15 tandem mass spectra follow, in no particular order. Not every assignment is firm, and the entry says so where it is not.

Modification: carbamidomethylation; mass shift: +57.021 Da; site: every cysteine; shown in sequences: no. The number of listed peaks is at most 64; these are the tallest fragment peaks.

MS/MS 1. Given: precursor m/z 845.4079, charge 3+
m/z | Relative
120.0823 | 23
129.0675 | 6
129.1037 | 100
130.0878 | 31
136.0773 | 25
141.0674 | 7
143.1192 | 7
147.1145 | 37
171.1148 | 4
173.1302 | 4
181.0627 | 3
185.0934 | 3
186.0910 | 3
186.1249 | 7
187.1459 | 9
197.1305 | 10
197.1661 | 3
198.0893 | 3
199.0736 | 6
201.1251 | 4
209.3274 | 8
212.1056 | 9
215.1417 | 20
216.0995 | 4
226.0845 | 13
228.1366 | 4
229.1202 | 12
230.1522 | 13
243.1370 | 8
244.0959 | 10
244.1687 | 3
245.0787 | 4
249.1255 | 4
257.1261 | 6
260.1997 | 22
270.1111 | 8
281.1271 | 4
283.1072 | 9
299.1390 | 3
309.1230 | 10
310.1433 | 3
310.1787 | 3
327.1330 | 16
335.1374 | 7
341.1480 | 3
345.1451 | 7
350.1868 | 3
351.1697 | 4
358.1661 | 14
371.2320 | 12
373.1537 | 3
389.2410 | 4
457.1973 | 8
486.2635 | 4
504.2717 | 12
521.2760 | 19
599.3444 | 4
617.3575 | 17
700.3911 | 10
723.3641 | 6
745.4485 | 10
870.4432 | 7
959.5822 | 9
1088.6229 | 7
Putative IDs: not identified

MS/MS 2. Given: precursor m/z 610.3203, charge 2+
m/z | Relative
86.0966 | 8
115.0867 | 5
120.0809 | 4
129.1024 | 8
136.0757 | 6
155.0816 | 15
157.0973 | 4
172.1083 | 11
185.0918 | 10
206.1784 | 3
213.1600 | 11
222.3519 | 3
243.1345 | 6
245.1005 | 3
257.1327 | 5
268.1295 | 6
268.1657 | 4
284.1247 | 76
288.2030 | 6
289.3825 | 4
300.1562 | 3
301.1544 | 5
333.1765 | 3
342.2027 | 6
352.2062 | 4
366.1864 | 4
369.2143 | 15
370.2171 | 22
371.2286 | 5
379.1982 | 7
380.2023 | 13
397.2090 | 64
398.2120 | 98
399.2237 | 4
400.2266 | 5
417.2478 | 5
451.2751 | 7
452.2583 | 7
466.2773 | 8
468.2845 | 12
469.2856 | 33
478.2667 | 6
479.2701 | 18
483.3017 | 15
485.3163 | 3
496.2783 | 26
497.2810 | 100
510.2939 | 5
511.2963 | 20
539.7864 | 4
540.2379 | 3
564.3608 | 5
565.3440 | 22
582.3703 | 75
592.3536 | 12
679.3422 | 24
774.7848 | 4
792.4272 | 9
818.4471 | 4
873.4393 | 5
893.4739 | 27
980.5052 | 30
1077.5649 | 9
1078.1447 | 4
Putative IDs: not identified

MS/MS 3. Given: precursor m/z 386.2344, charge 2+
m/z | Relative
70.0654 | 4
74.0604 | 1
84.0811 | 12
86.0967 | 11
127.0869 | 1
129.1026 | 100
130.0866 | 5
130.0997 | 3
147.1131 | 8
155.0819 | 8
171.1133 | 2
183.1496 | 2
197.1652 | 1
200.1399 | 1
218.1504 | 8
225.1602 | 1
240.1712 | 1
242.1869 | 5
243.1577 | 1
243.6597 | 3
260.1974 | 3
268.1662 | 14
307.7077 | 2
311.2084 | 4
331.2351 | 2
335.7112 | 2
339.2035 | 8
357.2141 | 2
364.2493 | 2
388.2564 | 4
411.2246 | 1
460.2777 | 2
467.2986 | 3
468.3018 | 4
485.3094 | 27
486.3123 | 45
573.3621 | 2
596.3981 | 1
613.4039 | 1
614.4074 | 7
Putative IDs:
1) [+42.0106]-NKPGLAK via the M+2 peak (confidence 99%)
Monoisotopic mass: 768.4494 Da | Bond coverage: 6 of 6
Peak annotations:
- 70.0654: imm. P
- 84.0811: imm. K-NH3
- 86.0967: imm. L/I
- 129.1026: y1-H2O
- 130.0866: y1-NH3
- 147.1131: y1
- 200.1399: y2-H2O
- 218.1504: y2
- 243.1577: y5²⁺
- 268.1662: internal-PGL
- 331.2351: y3
- 339.2035: internal-PGLA
- 388.2564: y4
- 485.3094: y5
- 613.4039: y6
- 614.4074: y6+i

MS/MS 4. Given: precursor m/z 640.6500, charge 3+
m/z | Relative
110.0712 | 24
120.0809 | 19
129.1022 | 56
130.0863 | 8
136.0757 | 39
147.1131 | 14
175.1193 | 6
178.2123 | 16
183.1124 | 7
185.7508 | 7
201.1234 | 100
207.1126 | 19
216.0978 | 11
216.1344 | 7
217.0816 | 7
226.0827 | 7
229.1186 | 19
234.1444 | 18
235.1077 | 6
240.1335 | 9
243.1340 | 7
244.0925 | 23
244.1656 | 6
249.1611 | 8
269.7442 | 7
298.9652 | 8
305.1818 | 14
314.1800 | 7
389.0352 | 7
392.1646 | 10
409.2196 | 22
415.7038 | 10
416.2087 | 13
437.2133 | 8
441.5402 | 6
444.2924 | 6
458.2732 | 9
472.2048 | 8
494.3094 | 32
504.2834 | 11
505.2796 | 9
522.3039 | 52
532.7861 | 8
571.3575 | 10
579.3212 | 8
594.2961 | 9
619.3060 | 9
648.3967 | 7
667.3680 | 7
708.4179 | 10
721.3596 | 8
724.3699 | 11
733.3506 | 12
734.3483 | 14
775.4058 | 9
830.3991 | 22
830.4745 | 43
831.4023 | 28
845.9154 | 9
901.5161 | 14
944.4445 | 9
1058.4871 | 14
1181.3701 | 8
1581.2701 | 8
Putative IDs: no confident match

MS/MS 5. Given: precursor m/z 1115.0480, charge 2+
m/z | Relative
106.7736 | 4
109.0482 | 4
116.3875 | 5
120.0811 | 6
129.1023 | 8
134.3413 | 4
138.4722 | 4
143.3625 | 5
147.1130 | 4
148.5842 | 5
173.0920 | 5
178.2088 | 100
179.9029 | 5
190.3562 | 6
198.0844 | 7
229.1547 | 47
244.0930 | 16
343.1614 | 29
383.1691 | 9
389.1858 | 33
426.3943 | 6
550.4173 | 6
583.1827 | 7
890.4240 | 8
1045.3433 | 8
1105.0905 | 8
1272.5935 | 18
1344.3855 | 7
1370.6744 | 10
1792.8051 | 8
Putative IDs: no confident match

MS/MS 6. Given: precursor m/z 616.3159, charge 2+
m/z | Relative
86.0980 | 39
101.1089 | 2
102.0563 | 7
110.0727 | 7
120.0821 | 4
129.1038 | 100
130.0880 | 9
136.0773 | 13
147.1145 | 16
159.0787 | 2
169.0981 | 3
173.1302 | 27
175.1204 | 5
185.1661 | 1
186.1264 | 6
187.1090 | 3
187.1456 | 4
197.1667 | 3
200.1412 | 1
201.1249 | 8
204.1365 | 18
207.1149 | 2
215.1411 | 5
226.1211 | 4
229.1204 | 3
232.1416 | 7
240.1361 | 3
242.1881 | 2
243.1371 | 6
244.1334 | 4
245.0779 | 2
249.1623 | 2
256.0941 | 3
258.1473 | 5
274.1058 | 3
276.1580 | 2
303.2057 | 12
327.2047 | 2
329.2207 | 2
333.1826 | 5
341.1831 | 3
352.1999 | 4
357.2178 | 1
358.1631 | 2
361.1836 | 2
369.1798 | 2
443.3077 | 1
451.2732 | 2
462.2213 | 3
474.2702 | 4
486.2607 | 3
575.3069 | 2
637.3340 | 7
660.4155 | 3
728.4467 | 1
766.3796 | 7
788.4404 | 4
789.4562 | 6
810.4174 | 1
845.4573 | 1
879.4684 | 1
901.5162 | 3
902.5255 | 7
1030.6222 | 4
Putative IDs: none found

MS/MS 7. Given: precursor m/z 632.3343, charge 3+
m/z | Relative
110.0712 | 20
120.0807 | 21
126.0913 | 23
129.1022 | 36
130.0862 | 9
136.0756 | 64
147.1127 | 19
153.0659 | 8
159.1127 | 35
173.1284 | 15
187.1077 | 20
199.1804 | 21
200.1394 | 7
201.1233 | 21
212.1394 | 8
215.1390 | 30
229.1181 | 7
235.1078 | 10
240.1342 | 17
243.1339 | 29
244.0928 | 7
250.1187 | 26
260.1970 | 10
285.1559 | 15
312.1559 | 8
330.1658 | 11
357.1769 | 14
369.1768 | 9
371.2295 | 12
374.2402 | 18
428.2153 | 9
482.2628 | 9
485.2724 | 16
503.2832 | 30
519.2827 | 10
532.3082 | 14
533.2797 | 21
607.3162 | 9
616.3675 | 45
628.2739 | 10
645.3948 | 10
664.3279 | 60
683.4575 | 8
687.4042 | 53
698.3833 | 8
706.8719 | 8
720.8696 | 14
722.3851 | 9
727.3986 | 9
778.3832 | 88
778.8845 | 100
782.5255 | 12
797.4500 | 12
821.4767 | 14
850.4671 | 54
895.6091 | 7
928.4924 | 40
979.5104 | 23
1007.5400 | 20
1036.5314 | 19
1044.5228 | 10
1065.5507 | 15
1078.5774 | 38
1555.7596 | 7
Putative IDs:
1) [+42.0106]-LESIKNSTEYAIENLK via the M+1 peak (confidence 85%)
2) LESIK[+42.0106]NSTEYAIENLK via the M+1 peak (confidence 10%)
Monoisotopic mass: 1892.9731 Da | Bond coverage: 9 of 15
Peak annotations, taking the likeliest candidate:
- 129.1022: y1-H2O
- 130.0862: y1-NH3
- 136.0756: imm. Y
- 147.1127: y1
- 260.1970: y2
- 312.1559: internal-ESI-H2O
- 330.1658: internal-ESI
- 357.1769: internal-IEN
- 374.2402: y3
- 428.2153: internal-AIEN
- 485.2724: y4-H2O
- 503.2832: y4
- 616.3675: y5
- 687.4042: y6
- 727.3986: b6
- 850.4671: y7
- 979.5104: y8
- 1044.5228: b9

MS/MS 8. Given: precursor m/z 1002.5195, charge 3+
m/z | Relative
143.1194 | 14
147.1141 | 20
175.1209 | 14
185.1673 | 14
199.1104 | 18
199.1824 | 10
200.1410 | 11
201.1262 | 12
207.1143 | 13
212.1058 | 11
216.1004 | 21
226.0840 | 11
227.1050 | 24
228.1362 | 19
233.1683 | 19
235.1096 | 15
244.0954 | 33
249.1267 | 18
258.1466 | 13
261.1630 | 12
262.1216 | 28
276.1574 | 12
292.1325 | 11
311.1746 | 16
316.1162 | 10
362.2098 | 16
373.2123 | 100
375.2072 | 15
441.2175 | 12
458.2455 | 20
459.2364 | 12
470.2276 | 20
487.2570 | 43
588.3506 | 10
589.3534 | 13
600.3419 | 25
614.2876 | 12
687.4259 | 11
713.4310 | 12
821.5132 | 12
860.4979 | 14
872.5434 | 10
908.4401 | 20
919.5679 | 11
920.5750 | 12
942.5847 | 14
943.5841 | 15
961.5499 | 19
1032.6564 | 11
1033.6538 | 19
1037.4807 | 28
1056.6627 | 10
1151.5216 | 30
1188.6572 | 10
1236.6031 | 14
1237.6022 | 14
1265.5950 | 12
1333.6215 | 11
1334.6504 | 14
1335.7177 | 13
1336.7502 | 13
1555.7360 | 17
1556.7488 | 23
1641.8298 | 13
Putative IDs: no reliable match

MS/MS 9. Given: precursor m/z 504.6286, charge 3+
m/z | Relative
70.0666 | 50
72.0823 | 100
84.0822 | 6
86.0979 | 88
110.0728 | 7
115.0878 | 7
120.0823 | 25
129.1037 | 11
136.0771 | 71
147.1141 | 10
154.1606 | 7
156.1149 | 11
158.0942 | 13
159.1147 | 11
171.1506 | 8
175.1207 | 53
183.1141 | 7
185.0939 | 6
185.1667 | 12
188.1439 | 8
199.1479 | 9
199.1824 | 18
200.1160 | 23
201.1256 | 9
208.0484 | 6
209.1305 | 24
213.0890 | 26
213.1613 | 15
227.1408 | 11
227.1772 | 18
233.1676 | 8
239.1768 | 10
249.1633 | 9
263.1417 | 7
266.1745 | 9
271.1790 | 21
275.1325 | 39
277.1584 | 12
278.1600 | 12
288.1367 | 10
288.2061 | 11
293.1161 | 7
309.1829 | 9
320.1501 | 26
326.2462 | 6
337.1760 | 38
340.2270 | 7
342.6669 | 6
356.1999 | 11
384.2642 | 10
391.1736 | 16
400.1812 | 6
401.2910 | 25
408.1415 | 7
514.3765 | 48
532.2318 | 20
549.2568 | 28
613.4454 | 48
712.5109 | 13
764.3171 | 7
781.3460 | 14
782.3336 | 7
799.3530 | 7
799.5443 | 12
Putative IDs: none found

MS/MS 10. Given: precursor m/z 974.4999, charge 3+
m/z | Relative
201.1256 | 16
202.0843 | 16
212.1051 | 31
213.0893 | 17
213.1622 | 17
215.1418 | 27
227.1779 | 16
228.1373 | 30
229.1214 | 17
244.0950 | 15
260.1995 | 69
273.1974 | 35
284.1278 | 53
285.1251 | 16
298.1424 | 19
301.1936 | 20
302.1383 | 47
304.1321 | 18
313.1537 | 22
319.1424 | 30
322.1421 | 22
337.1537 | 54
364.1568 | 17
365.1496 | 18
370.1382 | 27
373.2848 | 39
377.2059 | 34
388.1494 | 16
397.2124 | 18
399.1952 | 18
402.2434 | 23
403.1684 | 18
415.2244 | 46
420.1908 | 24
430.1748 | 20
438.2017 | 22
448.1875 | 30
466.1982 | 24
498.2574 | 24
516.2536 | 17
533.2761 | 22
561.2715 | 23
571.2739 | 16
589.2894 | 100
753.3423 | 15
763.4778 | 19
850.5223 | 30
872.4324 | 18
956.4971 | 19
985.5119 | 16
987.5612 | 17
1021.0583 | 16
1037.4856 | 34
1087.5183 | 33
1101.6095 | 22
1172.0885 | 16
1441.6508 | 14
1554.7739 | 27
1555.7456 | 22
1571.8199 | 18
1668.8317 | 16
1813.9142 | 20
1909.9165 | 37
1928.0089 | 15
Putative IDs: no confident match

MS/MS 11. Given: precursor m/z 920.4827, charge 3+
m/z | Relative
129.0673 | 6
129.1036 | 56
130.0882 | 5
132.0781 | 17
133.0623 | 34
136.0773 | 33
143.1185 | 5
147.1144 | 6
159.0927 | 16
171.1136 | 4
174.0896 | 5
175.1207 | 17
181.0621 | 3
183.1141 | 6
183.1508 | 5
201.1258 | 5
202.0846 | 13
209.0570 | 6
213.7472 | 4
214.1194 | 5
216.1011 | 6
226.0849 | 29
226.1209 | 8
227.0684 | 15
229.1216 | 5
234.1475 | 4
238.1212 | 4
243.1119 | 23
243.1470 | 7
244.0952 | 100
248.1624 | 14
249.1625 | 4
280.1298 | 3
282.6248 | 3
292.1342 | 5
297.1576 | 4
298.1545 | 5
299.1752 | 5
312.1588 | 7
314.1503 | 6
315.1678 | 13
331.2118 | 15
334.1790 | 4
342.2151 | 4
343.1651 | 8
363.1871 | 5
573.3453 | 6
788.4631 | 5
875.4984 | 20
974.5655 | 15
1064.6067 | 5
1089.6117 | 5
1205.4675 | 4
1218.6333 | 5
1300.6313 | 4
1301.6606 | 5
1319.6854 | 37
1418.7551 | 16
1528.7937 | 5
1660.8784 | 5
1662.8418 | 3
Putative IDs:
1) DQVNQALDTINKVTEDVSSKLEGVR via the M+1 peak (confidence 35%)
2) DQVN[+0.9840]QALDTINKVTEDVSSKLEGVR (confidence 30%)
3) DQVNQ[+0.9840]ALDTINKVTEDVSSKLEGVR (confidence 10%)
4) DQVNQALDTIN[+0.9840]KVTEDVSSKLEGVR (confidence 10%)
Peak annotations, taking the likeliest candidate:
- 175.1207: y1
- 183.1141: internal-VT-H2O
- 201.1258: internal-VT
- 214.1194: internal-VN
- 216.1011: a2
- 226.0849: b2-H2O
- 227.0684: b2-NH3
- 229.1216: internal-LD
- 243.1119: internal-NQ
- 243.1470: internal-NK
- 244.0952: b2
- 314.1503: internal-NQA
- 315.1678: a3
- 331.2118: y3
- 342.2151: y6-H2O²⁺
- 343.1651: b3
- 573.3453: y5
- 788.4631: y7
- 875.4984: y8
- 974.5655: y9
- 1089.6117: y10
- 1218.6333: y11
- 1301.6606: y12-H2O
- 1319.6854: y12
- 1418.7551: y13
- 1660.8784: y15

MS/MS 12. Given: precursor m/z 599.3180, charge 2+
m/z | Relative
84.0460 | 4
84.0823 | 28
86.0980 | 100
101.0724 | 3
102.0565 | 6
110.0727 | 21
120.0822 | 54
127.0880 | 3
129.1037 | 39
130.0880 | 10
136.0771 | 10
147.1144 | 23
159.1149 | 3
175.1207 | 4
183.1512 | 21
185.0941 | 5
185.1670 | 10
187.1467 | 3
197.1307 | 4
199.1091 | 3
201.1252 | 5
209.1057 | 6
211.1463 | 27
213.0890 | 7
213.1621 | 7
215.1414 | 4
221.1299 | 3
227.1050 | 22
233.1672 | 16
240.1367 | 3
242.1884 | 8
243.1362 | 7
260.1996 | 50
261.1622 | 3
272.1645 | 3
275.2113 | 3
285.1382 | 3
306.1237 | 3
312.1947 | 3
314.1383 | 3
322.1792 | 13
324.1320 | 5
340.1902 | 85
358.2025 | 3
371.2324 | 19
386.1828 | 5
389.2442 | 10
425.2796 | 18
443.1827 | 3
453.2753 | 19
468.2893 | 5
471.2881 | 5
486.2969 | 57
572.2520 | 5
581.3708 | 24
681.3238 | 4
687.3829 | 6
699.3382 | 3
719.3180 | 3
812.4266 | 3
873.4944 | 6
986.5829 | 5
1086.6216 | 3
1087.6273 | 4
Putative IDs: unassigned

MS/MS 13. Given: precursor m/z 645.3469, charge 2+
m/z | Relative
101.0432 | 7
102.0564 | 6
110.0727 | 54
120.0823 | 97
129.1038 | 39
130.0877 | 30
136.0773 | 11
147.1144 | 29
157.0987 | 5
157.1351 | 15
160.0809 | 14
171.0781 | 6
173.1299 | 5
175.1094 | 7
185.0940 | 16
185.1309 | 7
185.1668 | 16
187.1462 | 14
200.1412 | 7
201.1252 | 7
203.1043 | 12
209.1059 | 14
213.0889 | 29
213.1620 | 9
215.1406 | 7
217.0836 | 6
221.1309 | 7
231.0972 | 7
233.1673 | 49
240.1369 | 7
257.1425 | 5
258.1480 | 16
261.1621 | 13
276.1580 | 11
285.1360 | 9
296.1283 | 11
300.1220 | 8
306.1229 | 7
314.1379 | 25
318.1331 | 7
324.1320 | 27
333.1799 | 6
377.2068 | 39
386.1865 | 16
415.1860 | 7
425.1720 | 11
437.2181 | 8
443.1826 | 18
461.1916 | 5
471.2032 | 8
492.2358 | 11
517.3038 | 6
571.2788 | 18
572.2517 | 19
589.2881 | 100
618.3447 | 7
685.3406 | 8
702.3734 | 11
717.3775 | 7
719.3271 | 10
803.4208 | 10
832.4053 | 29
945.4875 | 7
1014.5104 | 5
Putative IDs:
1) N[+0.9840]TKKN[+0.9840]INAAN[+0.9840]AK (confidence 60%)
2) N[+0.9840]TKKN[+0.9840]IN[+0.9840]AANAK (confidence 20%)
3) N[+0.9840]TKKNINAAN[+0.9840]AK via the M+1 peak (confidence 10%)
4) NTKKN[+0.9840]INAAN[+0.9840]AK via the M+1 peak (confidence 5%)
Peak annotations, taking the likeliest candidate:
- 129.1038: y1-H2O
- 130.0877: y1-NH3
- 147.1144: y1
- 200.1412: y2-H2O
- 201.1252: y2-NH3
- 217.0836: b2
- 333.1799: y3
- 571.2788: b5-NH3
- 572.2517: y6-NH3
- 589.2881: y6
- 685.3406: y7-NH3
- 702.3734: y7
- 945.4875: y9

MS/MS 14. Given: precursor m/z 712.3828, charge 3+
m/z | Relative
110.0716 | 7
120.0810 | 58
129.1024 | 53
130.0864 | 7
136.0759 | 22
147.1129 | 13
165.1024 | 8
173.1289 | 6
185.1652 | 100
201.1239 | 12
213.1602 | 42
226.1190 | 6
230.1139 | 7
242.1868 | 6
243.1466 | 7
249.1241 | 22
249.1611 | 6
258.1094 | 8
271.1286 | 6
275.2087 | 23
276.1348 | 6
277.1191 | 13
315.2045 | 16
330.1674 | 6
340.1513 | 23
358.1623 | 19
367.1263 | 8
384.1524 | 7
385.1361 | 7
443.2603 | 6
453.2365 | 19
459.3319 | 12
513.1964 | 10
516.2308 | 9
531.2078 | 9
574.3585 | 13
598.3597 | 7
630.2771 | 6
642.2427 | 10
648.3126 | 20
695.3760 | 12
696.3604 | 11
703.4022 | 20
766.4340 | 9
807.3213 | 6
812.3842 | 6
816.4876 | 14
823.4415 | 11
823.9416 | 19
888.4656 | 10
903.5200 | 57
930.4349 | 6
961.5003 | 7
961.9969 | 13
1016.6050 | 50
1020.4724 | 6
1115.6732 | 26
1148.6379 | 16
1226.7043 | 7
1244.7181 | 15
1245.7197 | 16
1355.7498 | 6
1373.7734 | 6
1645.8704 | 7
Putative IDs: unassigned

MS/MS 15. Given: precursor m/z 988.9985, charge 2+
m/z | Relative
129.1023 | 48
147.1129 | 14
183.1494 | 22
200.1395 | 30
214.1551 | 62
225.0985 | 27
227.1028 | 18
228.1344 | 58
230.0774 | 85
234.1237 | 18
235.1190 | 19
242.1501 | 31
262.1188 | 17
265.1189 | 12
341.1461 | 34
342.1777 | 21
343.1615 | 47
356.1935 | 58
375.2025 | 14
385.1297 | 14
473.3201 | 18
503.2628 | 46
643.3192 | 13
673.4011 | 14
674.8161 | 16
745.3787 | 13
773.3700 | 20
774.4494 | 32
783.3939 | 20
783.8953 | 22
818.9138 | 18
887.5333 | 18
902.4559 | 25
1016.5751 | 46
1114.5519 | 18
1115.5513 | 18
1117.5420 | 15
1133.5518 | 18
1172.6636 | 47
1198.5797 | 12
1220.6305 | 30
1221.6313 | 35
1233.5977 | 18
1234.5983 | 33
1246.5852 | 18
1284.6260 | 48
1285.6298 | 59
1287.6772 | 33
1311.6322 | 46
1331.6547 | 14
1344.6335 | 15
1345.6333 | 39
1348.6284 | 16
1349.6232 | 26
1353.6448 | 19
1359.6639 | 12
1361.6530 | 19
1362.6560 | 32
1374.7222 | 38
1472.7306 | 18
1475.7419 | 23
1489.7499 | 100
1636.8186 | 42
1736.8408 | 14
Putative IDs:
1) [+42.0106]-NLFWSDGVEITAEGIRK (confidence 90%)
Monoisotopic mass: 1976.0003 Da | Bond coverage: 8 of 16
Peak annotations:
- 129.1023: y1-H2O
- 147.1129: y1
- 242.1501: a2
- 473.3201: y4
- 673.4011: y6
- 774.4494: y7
- 887.5333: y8
- 1016.5751: y9
- 1172.6636: y11
- 1374.7222: y13

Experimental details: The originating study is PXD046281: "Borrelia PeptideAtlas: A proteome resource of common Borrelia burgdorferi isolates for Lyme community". Taxonomy: Borreliella burgdorferi. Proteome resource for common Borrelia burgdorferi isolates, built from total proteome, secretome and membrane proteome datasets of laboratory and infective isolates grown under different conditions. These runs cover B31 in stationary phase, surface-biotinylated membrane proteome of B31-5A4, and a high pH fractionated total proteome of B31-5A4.